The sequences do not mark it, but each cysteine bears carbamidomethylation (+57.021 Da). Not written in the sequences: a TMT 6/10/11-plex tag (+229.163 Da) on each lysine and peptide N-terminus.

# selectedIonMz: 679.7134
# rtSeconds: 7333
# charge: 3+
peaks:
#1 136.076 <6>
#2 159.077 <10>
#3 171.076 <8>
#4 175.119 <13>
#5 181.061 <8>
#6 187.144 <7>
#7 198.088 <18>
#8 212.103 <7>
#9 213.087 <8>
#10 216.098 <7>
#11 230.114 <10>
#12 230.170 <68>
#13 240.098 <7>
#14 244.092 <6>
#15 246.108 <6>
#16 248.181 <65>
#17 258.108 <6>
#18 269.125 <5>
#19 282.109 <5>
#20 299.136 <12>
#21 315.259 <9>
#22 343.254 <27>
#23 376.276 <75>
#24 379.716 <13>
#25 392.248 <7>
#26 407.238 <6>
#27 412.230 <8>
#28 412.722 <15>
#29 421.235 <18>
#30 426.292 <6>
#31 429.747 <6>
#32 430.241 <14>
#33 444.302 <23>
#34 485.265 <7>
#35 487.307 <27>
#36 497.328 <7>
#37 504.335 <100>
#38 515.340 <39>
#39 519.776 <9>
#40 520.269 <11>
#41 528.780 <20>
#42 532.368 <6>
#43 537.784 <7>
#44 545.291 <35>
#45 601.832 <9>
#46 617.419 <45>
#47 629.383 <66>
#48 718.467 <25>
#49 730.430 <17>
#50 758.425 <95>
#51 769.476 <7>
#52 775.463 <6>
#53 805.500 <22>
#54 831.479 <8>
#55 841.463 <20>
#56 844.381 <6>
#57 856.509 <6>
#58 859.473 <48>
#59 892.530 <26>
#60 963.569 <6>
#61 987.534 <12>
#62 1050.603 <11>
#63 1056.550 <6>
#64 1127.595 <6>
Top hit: LTANETQSASSTLQK - near certain
Chemical formula: C80[13C]8H151N21[15N]2O31
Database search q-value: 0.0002
Source protein: Isoform 6 of Mitogen-activated protein kinase kinase kinase kinase 4 (MAP4K4, O95819-6)
Location: 869-883
Organism: Homo sapiens
Measured neutral mass: 2036.118 Da
Labelled peaks:
159.077	internal SA
198.088	internal QS-18
212.103	internal TQ-18
216.098	internal QS
230.114	internal TQ
230.170	cleaved tag
244.092	internal NE
246.108	internal SAS
315.259	a1
343.254	b1
376.276	y1
426.292	b2-18
444.302	b2
487.307	y2-17
497.328	b3-18
504.335	y2
515.340	b3
617.419	y3
629.383	b4
718.467	y4
730.430	a5
758.425	b5
805.500	y5
831.479	a6
841.463	b6-18
859.473	b6
892.530	y6
963.569	y7
987.534	b7
1050.603	y8
1056.550	b8-18
1127.595	b9-18

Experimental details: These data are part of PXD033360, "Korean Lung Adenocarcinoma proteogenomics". Sample origin: Homo sapiens. Conditions of this sample: material: lung tissue; clinical group: never-smoker lung adenocarcinoma without EGFR or ALK alteration; extract: tryptic peptides, high-pH reversed-phase fraction, global proteome; fraction: 21. Enzyme used for proteolysis: trypsin. Tandem mass spectra were obtained on Q Exactive by means of HCD fragmentation.